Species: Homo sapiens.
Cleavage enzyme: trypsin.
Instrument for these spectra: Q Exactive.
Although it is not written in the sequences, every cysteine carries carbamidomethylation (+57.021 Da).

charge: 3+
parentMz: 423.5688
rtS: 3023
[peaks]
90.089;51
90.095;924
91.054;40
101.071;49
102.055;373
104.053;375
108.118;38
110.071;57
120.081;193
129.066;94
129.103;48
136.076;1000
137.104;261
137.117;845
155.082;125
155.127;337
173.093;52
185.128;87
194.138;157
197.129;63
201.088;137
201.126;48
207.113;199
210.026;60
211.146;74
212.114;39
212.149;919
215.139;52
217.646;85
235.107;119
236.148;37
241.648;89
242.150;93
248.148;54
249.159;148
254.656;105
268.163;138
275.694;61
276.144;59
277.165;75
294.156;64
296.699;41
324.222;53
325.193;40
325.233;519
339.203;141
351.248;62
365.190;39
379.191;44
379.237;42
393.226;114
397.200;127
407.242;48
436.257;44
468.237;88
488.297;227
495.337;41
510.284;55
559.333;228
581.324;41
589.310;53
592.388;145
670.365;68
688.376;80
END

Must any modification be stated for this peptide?
Yes, this peptide carries a heavy SILAC label on K2 and a heavy SILAC label on K11.

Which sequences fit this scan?
1) MK[Label:13C(6)15N(2)]EIAEAYLGK[Label:13C(6)15N(2)], 99%

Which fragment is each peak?
| m/z | ion |
|---|---|
| 102.055 | E immonium |
| 104.053 | M immonium |
| 136.076 | Y immonium |
| 137.117 | y1-H2O |
| 155.127 | y1 |
| 194.138 | y2-H2O |
| 212.149 | y2 |
| 325.233 | y3 |
| 379.191 | b3-H2O |
| 397.200 | b3 |
| 488.297 | y4 |
| 510.284 | b4 |
| 559.333 | y5 |
| 581.324 | b5 |
| 670.365 | y6-H2O |
| 688.376 | y6 |